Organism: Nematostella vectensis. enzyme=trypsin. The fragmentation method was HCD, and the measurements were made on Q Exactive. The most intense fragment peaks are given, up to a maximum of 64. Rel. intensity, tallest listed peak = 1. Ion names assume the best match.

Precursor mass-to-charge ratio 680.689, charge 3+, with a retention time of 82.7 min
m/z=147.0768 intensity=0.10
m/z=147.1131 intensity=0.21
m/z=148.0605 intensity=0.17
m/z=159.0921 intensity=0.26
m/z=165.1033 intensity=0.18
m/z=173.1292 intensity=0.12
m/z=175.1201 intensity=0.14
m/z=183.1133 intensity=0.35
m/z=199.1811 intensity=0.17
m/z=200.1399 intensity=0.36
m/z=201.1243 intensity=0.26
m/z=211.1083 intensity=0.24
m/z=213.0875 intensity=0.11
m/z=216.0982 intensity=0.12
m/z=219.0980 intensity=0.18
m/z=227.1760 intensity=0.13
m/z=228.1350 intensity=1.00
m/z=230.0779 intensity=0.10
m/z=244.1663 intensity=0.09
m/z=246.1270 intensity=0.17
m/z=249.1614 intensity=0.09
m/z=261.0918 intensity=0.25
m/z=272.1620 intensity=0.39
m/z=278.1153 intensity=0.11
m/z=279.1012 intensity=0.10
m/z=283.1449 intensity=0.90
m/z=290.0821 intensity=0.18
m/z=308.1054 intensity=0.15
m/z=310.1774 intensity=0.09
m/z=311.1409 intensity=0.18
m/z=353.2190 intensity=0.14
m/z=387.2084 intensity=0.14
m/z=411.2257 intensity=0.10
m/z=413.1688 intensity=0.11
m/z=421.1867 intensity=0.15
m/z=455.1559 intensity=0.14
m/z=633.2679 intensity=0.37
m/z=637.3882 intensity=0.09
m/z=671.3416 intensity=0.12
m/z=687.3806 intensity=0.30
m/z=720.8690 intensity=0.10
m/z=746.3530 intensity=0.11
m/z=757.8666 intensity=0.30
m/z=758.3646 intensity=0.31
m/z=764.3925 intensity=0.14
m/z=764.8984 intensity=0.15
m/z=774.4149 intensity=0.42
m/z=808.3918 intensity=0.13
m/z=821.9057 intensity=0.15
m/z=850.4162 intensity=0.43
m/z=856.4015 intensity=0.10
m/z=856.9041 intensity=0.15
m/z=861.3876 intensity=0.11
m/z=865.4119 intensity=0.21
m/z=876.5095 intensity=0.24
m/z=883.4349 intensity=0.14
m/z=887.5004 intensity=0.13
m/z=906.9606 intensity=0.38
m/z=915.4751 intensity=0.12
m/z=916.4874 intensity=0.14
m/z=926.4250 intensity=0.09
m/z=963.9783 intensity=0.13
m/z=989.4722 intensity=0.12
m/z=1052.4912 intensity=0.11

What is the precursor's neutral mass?
2039.045 Da, calculated as (m/z − 1.00728) × 3.

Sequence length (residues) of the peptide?
20 amino acid residues.

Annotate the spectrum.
[(175.1201, "y1 +R"), (687.3806, "y7"), (774.4149, "y8 +S"), (887.5004, "y9 +I"), (671.3416, "y13++"), (720.8690, "y14++ +V"), (764.3925, "y15++ +S"), (821.9057, "y16++ +D"), (850.4162, "y17++ +G"), (906.9606, "y18++ +L"), (963.9783, "y19++ +N"), (228.1350, "b2 +LN"), (211.1083, "b2-NH3"), (200.1399, "a2"), (216.0982, "internal AGS"), (764.8984, "y15++ 13C")]

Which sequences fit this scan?
LNLGDSVTTDHISPAGSISR (confidence 99%)

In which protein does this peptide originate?
Cytoplasmic aconitate hydratase (NEMVEDRAFT_v1g93721, A7RU37), residues 642 to 661.

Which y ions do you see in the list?
y1, y7, y8, y9, y13, y14, y15, y16, y17, y18 and y19.

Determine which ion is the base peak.
It is b2 at m/z 228.1350: the first 2 residues (LN), charge 1+.

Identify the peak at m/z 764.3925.
At m/z 764.3925: y15++, corresponding to the last 15 residues (SVTTDHISPAGSISR), charge 2+.